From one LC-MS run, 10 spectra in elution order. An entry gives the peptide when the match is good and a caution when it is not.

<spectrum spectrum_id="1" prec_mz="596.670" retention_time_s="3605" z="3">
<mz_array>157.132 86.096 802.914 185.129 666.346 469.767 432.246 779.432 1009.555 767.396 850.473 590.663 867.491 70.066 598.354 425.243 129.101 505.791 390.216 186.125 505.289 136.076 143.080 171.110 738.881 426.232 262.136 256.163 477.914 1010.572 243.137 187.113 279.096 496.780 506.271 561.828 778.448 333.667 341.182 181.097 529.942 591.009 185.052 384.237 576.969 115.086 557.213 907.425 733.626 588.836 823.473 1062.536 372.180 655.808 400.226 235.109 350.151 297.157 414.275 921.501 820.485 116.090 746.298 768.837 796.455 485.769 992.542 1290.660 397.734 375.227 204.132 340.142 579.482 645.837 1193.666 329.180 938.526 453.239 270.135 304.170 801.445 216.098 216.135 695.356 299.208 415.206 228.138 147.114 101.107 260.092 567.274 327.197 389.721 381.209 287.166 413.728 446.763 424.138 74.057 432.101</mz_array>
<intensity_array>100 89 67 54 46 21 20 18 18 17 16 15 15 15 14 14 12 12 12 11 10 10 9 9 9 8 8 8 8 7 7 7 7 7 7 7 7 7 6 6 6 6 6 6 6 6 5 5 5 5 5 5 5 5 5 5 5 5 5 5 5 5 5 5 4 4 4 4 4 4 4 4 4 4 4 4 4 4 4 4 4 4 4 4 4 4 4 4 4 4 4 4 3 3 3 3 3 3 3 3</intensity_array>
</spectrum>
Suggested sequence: no reliable match

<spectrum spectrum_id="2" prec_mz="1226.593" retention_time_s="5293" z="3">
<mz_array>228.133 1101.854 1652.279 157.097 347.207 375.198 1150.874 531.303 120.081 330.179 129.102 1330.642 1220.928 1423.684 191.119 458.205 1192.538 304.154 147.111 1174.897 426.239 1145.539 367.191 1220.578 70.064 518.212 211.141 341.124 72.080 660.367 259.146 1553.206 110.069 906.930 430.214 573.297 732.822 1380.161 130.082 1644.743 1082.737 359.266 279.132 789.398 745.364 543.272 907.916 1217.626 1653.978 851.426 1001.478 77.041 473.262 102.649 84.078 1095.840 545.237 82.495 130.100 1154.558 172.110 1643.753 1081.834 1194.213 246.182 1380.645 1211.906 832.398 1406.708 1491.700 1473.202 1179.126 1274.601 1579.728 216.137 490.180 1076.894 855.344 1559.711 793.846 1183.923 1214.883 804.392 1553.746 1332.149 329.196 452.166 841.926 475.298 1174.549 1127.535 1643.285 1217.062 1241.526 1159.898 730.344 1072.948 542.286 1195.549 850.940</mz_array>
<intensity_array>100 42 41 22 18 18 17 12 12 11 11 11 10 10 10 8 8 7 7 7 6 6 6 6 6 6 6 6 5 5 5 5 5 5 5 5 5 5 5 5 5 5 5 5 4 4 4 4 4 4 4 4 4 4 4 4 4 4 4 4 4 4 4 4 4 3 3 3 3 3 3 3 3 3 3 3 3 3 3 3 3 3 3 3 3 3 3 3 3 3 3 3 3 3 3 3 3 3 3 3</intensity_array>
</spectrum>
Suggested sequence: none found

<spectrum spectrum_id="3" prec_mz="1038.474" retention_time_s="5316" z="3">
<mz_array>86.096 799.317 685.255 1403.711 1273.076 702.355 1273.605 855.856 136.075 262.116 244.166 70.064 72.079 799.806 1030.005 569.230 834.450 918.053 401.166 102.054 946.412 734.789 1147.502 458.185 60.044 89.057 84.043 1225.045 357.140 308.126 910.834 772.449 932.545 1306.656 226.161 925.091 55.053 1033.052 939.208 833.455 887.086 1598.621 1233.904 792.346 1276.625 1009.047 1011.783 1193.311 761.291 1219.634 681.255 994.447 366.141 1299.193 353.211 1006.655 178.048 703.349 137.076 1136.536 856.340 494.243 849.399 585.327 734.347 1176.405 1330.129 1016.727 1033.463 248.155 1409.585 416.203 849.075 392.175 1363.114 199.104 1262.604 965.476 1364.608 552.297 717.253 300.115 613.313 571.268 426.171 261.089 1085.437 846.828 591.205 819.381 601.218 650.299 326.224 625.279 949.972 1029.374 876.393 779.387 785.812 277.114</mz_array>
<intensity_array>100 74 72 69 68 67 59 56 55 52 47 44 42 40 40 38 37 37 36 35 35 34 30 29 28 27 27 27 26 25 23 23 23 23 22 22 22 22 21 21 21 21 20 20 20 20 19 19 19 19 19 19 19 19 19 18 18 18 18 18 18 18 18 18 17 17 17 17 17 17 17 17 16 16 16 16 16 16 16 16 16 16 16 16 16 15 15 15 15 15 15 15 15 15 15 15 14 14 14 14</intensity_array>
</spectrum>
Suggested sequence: SGYFNPEMEEYVEIPSDTGITFNVQPK and a sodium ion in place of a proton (+21.982 Da), position not fixed by the fragments (confidence 40%)
Ion assignments: 60.044 -> a1; 70.064 -> imm. P; 72.079 -> imm. V; 84.043 -> imm. E-18; 86.096 -> imm. L/I; 102.054 -> imm. E; 136.075 -> imm. Y; 244.166 -> y2; 308.126 -> b3; 401.166 -> internal-PSDT; 458.185 -> internal-PSDTG; 569.230 -> b5; 571.268 -> internal-PSDTGI; 585.327 -> y5; 702.355 -> y13^2; 833.455 -> y7; 1030.005 -> y18^2; 1219.634 -> y11; 1273.076 -> y22^2; 1306.656 -> y12; 1330.129 -> y23^2; 1403.711 -> y13

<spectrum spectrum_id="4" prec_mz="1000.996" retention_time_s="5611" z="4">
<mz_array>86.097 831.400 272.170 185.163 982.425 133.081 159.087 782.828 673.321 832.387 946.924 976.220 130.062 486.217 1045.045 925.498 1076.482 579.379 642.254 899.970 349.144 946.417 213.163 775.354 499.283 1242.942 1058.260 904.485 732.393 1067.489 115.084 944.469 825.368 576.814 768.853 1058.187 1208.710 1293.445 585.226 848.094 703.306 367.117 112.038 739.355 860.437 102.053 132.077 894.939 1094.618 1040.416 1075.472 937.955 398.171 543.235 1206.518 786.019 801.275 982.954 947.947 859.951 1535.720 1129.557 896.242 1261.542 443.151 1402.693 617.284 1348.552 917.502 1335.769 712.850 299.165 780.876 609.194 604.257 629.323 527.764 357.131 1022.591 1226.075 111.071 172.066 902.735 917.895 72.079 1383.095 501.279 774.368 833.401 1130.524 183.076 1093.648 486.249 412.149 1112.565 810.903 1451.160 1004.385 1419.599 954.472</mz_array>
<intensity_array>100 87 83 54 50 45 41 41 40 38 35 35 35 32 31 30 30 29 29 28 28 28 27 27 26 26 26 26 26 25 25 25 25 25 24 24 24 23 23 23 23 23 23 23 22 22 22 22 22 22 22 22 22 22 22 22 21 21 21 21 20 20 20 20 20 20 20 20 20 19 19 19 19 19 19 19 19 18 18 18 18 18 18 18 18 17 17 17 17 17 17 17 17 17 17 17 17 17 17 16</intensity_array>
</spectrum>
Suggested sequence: VIAVGAFHNLALQEDGTLWAWGNNEYGQLGTGDTQPR selected as M+2 (confidence 85%)
Ion assignments: 72.079 -> imm. V; 86.097 -> imm. L/I; 102.053 -> imm. E; 185.163 -> a2; 213.163 -> b2; 272.170 -> y2; 486.217 -> internal-LQED; 501.279 -> y4; 527.764 -> y10-18^2; 673.321 -> y6; 732.393 -> b14^2; 774.368 -> y7; 825.368 -> y15^2; 831.400 -> y8; 859.951 -> b17-18^2; 860.437 -> b17-17^2; 925.498 -> b18^2; 944.469 -> y9; 946.924 -> y17^2; 982.425 -> y18^2; 1022.591 -> b10; 1045.045 -> b20-18^2; 1075.472 -> y19^2; 1129.557 -> y11; 1535.720 -> y14

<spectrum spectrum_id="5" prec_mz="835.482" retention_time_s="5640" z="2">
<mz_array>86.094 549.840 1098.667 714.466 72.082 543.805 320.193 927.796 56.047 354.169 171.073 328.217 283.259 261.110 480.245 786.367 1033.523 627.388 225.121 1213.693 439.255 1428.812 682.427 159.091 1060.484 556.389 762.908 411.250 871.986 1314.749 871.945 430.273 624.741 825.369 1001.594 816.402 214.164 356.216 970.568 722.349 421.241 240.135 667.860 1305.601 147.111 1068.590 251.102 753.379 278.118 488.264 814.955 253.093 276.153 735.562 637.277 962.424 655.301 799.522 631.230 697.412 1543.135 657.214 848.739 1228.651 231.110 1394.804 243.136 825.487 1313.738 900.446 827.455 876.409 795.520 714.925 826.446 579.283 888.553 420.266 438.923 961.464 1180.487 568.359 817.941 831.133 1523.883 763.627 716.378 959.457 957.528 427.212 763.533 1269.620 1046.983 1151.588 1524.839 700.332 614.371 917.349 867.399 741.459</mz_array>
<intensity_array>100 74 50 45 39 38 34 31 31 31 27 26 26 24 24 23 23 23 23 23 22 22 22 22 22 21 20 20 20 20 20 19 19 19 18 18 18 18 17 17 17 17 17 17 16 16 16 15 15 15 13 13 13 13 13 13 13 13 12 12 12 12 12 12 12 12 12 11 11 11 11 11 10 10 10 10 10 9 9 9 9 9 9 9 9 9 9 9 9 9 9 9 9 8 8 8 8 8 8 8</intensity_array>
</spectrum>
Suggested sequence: [Formyl]-TLLTDPIFRPLVEK (confidence 85%)
Ion assignments: 72.082 -> imm. V; 86.094 -> imm. L/I; 147.111 -> y1; 225.121 -> b2-18; 243.136 -> b2; 276.153 -> y2; 328.217 -> a3; 356.216 -> b3; 439.255 -> b4-18; 549.840 -> y9^2; 741.459 -> y6; 1068.590 -> b9-17; 1098.667 -> y9; 1213.693 -> y10; 1314.749 -> y11; 1394.804 -> b12; 1523.883 -> y13-17

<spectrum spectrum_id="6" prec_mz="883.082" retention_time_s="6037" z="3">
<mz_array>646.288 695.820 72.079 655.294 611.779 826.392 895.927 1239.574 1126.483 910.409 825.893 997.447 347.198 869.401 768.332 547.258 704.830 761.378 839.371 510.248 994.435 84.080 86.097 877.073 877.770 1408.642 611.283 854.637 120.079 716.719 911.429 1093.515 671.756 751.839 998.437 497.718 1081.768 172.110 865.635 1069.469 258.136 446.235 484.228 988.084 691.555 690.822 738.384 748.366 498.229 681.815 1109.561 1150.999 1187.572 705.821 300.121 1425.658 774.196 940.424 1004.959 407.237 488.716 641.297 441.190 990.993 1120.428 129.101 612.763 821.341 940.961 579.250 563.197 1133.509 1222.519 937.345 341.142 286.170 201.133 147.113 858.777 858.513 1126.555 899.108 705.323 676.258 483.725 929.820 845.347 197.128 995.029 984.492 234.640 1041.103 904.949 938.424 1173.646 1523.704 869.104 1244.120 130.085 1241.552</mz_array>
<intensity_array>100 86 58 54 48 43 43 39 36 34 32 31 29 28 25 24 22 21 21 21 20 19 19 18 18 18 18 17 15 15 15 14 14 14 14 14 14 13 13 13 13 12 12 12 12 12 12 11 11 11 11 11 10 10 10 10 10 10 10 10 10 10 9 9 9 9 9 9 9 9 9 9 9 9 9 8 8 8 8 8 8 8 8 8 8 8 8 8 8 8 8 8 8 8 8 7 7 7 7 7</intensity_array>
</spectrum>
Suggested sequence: C[Pyro-carbamidomethyl]REHDLSLVESVLESAAEEYAEK (confidence 65%)
Ion assignments: 72.079 -> imm. V; 84.080 -> imm. K-17; 86.097 -> imm. L/I; 129.101 -> y1-18; 130.085 -> y1-17; 147.113 -> y1; 347.198 -> y3; 441.190 -> b7^2; 488.716 -> b8-18^2; 497.718 -> b8^2; 510.248 -> y4; 547.258 -> b9^2; 611.283 -> y11-18^2; 611.779 -> b10^2; 646.288 -> b11-18^2; 655.294 -> b11^2; 695.820 -> b12-18^2; 704.830 -> b12^2; 761.378 -> b13^2; 768.332 -> y6; 825.893 -> b14^2; 826.392 -> b14^2 isotope; 839.371 -> y7; 869.401 -> b15^2; 877.073 -> parent-18^3; 895.927 -> b16-18^2; 910.409 -> y8; 940.424 -> b17^2; 994.435 -> b8; 997.447 -> y9; 1004.959 -> b18^2; 1069.469 -> b19^2; 1093.515 -> b9; 1126.483 -> y10; 1150.999 -> b20^2; 1222.519 -> y11-17; 1239.574 -> y11; 1244.120 -> y22-17^2; 1408.642 -> b12; 1425.658 -> y13

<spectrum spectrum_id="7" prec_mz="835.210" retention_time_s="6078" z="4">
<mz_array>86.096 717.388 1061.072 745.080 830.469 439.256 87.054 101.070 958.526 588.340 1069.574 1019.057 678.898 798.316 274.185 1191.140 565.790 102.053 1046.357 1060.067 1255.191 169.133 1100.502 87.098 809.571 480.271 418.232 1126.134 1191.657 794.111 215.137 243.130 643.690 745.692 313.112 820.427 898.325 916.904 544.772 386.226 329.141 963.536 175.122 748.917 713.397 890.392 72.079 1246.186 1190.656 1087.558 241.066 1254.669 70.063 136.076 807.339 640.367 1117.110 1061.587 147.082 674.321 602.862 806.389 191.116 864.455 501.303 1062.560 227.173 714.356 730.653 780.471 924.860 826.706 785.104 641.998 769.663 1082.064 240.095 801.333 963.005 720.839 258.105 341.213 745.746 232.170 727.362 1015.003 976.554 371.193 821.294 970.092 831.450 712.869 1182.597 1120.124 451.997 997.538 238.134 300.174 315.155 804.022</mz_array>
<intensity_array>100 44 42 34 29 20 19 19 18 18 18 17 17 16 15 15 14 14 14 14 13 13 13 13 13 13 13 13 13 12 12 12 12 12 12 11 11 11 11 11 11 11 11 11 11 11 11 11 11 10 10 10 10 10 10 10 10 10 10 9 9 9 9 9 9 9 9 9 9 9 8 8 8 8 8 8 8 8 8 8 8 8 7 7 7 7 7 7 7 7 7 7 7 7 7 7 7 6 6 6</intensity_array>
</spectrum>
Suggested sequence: VSQVHNVVLPLGLVDHDTLTLEQIESNIVR (confidence 90%)
Ion assignments: 70.063 -> imm. P; 72.079 -> imm. V; 86.096 -> imm. L/I; 87.054 -> imm. N; 87.098 -> imm. L/I isotope; 101.070 -> imm. Q; 102.053 -> imm. E; 175.122 -> y1; 274.185 -> y2; 371.193 -> internal-LEQ; 480.271 -> b9-17^2; 588.340 -> y5; 678.898 -> b13^2; 713.397 -> b20^3; 717.388 -> y6; 794.111 -> b22^3; 830.469 -> y7; 958.526 -> y8; 976.554 -> b9; 1019.057 -> b19^2; 1061.072 -> b20-17^2; 1069.574 -> b20^2; 1087.558 -> y9; 1117.110 -> b21-18^2; 1126.134 -> b21^2; 1190.656 -> b22^2; 1246.186 -> b23-17^2; 1254.669 -> b23^2

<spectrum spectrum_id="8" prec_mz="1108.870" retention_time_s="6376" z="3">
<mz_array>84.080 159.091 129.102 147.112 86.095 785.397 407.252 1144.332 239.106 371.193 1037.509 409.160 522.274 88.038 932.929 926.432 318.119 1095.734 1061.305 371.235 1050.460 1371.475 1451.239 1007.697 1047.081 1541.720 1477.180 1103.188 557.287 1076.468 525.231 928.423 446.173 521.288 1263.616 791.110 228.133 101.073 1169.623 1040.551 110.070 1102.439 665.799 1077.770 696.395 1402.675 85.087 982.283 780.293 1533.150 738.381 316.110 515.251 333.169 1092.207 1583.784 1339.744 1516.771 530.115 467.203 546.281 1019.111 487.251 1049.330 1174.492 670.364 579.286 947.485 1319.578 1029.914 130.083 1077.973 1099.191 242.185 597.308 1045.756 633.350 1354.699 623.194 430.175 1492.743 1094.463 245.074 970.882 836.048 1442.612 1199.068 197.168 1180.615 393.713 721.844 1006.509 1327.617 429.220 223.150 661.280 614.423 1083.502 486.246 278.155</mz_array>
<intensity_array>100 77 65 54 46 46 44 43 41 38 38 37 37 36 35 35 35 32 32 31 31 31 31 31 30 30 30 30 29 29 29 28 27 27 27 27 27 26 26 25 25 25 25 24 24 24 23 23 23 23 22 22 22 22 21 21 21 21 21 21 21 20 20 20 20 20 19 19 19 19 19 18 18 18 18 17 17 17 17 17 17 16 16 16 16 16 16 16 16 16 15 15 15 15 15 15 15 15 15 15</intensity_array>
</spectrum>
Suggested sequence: KIEDAIDAAIQWLDGNQLAESDEFEDKMK selected as M+2 (confidence 85%)
Ion assignments: 84.080 -> imm. K-17; 86.095 -> imm. L/I; 88.038 -> imm. D; 129.102 -> y1-18; 130.083 -> y1-17; 147.112 -> y1; 159.091 -> imm. W; 242.185 -> b2; 278.155 -> y2; 371.235 -> b3; 486.246 -> b4; 557.287 -> b5; 670.364 -> b6; 785.397 -> b7; 926.432 -> y7; 1040.551 -> b10; 1077.973 -> y18^2; 1199.068 -> b22^2; 1263.616 -> b23^2; 1354.699 -> b12

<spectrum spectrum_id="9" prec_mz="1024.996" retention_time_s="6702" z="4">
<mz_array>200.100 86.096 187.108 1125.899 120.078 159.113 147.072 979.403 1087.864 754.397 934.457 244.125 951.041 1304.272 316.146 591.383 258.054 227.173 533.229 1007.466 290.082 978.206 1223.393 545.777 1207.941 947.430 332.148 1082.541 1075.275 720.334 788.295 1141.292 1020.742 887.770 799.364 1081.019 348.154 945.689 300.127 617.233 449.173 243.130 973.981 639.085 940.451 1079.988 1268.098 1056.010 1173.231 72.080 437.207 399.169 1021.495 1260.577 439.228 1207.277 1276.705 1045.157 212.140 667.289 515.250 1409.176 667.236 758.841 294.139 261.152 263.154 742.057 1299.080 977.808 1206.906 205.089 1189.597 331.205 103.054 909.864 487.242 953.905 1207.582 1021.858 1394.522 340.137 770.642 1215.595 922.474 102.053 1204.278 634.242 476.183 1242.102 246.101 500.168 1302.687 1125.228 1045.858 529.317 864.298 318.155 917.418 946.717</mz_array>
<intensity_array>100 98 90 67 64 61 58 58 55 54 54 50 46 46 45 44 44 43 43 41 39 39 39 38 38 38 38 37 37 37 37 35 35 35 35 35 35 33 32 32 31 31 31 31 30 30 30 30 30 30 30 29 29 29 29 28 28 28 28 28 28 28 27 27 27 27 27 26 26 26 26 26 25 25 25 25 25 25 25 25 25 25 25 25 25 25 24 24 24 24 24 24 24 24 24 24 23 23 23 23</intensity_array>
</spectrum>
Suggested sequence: SVEC[Carbamidomethyl]TGSIQAMISAFEC[Carbamidomethyl]VHDGWGVAVLVGVPNKDDAFK selected as M+3 (confidence 85%)
Ion assignments: 72.080 -> imm. V; 86.096 -> imm. L/I; 102.053 -> imm. E; 120.078 -> imm. F; 159.113 -> a2; 187.108 -> b2; 316.146 -> b3; 476.183 -> b4; 545.777 -> y10^2; 634.242 -> b6; 917.418 -> y8-17; 934.457 -> y8; 1125.228 -> y31^3; 1173.231 -> y33^3; 1189.597 -> y11; 1206.906 -> y34^3; 1260.577 -> b12-17; 1302.687 -> y12; 1409.176 -> y26^2

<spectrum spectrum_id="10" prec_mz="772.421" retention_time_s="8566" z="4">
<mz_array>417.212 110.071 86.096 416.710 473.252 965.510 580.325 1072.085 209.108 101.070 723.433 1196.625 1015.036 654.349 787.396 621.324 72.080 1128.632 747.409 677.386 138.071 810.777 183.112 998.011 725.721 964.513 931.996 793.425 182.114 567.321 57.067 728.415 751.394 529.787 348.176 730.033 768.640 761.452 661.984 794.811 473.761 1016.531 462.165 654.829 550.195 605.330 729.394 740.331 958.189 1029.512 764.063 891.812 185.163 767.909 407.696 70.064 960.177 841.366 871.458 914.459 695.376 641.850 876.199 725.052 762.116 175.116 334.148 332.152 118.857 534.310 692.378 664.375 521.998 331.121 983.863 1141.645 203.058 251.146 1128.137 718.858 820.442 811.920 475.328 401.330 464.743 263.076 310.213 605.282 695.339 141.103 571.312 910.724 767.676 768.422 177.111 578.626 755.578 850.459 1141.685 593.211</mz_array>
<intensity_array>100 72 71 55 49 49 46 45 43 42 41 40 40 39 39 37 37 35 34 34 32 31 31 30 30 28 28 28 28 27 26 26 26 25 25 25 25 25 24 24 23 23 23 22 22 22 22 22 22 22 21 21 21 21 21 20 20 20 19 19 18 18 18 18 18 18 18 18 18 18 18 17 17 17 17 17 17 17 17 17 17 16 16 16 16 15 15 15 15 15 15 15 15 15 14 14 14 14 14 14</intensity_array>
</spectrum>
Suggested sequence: unidentified

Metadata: Sample from Morus alba. Recorded for this sample: material: suspension culture cells; extract: total protein, phenol extraction, tryptic digest; treatment: control (unelicited); time: 72 h. The digestion used trypsin. Run on 6550 iFunnel Q-TOF LC/MS, fragmented with CID.